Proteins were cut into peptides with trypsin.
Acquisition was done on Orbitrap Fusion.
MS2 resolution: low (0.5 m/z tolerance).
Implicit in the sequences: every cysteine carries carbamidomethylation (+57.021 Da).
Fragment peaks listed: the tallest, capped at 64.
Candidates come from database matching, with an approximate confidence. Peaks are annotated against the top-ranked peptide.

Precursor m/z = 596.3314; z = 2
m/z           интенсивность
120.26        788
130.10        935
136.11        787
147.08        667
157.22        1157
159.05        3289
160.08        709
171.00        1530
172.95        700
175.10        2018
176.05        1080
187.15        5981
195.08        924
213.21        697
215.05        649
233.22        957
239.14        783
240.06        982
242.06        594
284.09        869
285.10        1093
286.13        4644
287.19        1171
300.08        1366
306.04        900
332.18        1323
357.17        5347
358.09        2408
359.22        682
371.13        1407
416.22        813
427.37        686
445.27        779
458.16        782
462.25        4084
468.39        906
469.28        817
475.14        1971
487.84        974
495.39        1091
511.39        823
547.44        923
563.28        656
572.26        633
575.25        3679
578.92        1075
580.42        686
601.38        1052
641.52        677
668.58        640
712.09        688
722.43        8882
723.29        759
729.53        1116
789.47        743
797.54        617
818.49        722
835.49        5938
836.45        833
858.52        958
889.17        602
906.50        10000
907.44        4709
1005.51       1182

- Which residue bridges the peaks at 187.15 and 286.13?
  The step is 98.98; valine (V) has residue mass 99.07 and matches it.

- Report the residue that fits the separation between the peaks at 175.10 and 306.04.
  A gap of 130.94 fits methionine (M), residue mass 131.04.

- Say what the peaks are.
  906.50 y8; 722.43 y6; 187.15 b2; 835.49 y7; 357.17 b4; 907.44 y8 M+1; 286.13 b3; 462.25 y4; 575.25 y5; 159.05 a2; 175.10 y1; 1005.51 y9; 858.52 a9; 306.04 y2; 836.45 y7 M+1; 723.29 y6 M+1; 818.49 y7-NH3

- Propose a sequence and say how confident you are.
  DAVALFIGVMR (confidence 99%)

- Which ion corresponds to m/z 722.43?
  Identity of m/z 722.43: y6 - the last 6 residues (FIGVMR), charge 1+.

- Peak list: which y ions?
  y1, y2, y4, y5, y6, y7, y8 and y9.

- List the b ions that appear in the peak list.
  b2, b3 and b4.